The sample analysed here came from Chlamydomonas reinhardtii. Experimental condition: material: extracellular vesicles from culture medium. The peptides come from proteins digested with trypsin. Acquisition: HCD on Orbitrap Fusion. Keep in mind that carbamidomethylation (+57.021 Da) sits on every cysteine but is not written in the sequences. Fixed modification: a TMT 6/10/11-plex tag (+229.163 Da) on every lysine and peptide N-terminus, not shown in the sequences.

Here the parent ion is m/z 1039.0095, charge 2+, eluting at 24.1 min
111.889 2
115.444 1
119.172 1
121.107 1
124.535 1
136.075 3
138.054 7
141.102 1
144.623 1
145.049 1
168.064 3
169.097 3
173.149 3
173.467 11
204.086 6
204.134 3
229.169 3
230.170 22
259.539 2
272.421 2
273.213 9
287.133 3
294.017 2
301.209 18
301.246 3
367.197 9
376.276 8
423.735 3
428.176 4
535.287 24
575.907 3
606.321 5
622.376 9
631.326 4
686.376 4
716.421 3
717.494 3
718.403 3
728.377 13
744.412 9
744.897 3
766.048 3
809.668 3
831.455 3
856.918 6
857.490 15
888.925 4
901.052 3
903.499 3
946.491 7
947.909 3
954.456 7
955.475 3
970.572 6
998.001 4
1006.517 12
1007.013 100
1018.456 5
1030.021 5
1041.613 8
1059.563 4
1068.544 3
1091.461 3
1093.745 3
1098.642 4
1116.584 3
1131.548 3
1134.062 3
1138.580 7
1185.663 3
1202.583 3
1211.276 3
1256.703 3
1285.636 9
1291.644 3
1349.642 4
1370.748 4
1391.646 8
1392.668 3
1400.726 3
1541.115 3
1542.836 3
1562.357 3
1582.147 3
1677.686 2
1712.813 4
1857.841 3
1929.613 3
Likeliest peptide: APSGADFALGCDYM(ox)K (prob. 0.99)
Modifications: oxidation on M14; Molecular formula: C85[13C]8H143N19[15N]2O28S2; Intensity explained: 49%; Bond coverage: 8 of 14; Protein: Uncharacterized protein (CHLRE_14g616700v5, A0A2K3CXM6); Position in protein: 563-577; Organism: Chlamydomonas reinhardtii; Order not shown by the fragments: P2-D6, C11-D12, Y13-M14
Ions assigned:
1007.013 precursor-CH4SO++
230.170 whole tag
301.209 b1
728.377 b6
622.376 y3-CH4SO
273.213 a1
1391.646 b12
376.276 y1
1138.580 y8-CH4SO
946.491 b8
954.456 y6-CH4SO
856.918 y14-CH4SO++
1018.456 y6
1030.021 precursor-H2O++
888.925 y14++
1349.642 y9
1059.563 b9
686.376 y3
1712.813 y14-CH4SO
1131.548 y7
136.075 imm. Y
1116.584 b10
1202.583 y8